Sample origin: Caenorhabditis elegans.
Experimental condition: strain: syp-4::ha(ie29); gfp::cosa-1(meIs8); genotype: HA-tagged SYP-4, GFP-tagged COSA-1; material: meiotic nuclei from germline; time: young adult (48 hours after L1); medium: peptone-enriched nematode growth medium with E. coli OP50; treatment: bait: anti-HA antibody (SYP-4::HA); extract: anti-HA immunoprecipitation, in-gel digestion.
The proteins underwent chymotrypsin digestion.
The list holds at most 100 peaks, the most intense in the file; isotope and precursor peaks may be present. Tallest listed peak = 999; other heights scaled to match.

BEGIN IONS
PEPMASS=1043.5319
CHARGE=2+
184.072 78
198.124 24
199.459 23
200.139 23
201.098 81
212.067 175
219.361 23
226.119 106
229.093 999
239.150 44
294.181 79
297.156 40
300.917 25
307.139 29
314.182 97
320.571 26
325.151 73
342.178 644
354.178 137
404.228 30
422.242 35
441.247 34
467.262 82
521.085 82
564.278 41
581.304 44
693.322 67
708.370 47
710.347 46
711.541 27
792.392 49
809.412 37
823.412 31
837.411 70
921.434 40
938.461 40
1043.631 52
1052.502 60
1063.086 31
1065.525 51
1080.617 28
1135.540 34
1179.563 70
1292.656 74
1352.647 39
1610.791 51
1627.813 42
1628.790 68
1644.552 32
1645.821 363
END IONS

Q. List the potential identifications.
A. NNIVPQQLNEVENTAQKF
Probability: 0.99
Other possibilities: none

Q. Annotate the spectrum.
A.
y2	294.181
y3	422.242
y6	708.370
y7	837.411
y9	1065.525
y10	1179.563
y11	1292.656
y14	1645.821
y14^2	823.412
b2	229.093
b3	342.178
b4	441.247
y3-H2O	404.228
y14-H2O	1627.813
y14-NH3	1628.790
b2-NH3	212.067
b3-NH3	325.151
a2	201.098
a3	314.182
PQ-CO internal	198.124
PQ internal	226.119
PQQ internal	354.178
PQQL internal	467.262
PQQLN internal	581.304
PQQLNE internal	710.347

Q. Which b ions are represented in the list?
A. b2, b3 and b4.

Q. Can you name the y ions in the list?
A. y2, y3, y6, y7, y9, y10, y11 and y14.